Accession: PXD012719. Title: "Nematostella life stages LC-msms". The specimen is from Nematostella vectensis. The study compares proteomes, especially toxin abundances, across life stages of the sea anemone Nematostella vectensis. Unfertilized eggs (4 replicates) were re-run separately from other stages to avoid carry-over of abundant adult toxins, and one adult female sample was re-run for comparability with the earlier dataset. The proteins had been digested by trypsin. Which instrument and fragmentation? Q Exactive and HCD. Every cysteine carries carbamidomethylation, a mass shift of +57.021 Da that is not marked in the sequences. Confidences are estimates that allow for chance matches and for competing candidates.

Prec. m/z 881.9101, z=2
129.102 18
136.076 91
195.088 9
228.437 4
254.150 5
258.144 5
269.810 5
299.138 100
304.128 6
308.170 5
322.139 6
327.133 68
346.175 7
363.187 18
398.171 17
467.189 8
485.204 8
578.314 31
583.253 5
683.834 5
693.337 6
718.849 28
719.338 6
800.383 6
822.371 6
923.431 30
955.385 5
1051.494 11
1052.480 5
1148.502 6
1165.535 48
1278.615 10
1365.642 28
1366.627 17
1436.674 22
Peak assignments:
129.102,y1-H2O
136.076,imm Y
258.144,y2-H2O
299.138,a2
304.128,int(YAS-H2O)
322.139,int(YAS)
327.133,b2
363.187,y3
398.171,b3
467.189,b4-H2O
485.204,b4
578.314,y5
693.337,y6
718.849,y13 2+
800.383,y14 2+
822.371,y7
923.431,y8
1051.494,y9
1052.480,b9-H2O
1148.502,y10-NH3
1165.535,y10
1278.615,y11
1365.642,y12
1436.674,y13
Rank 1: YYASLNQTEDSKSEK
Estimated probability: 99%
Alternatives: -
Modified residues: none
Formula: C75H115N19O30
Mass error: -0.0 ppm
Cleavages seen: 11 of 14
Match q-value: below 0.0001
Protein's organism: Nematostella vectensis
Neutral mass: 1761.806 Da